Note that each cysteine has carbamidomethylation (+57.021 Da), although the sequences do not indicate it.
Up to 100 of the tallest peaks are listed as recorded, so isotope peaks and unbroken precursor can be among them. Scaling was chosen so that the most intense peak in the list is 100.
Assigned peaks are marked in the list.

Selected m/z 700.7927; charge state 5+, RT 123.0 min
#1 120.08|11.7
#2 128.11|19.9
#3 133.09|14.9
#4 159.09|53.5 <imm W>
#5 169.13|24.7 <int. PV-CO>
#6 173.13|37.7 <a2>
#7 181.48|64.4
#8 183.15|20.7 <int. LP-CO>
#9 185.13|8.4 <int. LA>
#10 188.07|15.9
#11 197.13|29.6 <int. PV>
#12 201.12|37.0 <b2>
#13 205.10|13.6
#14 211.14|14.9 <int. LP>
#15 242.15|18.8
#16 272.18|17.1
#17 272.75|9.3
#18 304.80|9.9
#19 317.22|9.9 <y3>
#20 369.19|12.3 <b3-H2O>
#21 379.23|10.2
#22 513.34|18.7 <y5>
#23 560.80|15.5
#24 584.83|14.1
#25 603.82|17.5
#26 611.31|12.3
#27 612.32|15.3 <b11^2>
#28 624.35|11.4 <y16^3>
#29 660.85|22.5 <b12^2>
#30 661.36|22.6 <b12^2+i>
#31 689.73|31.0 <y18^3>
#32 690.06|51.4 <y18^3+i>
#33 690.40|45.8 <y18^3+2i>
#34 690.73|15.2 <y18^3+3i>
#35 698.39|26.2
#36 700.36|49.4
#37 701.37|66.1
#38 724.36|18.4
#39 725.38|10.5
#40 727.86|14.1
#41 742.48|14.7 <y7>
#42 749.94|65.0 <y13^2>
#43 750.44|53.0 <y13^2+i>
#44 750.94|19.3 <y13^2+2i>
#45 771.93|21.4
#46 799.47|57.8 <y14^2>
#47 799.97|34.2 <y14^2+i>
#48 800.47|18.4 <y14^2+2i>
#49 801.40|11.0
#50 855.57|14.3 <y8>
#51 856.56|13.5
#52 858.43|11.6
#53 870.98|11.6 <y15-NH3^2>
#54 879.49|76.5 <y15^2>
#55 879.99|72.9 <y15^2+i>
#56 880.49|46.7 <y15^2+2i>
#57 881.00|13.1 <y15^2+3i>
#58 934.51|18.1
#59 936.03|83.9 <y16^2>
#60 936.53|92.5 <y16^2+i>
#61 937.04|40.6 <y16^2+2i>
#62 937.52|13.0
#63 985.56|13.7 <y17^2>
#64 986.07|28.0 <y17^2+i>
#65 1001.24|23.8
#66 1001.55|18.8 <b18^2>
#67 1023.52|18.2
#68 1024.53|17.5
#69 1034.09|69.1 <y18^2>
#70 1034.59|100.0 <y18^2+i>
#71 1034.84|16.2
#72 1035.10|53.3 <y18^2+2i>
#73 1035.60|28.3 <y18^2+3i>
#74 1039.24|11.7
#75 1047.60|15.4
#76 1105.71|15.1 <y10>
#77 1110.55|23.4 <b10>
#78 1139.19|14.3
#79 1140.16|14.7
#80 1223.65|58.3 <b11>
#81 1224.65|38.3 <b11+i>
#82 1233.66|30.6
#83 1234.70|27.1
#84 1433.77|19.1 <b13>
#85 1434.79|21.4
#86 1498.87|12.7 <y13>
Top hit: VTWLAETTHALPIPVICVTYEHLITKPVLGK [99%]
Modifications: only the fixed ones; Monoisotopic mass: 3498.9313 Da; Precursor error: -1.2 ppm; Intensity explained: 69%; Protein's organism: Homo sapiens; Precursor neutral mass: 3498.927 Da; Order taken from the database: V1-T2, W3-A10, T19-E21, H22-L23, T25-K26, P27-V28, L29-K31

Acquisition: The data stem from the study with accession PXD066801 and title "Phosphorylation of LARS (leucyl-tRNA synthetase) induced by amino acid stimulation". This sample is of Homo sapiens origin. Protein digestion was performed with trypsin. Acquisition instrument: Orbitrap Eclipse.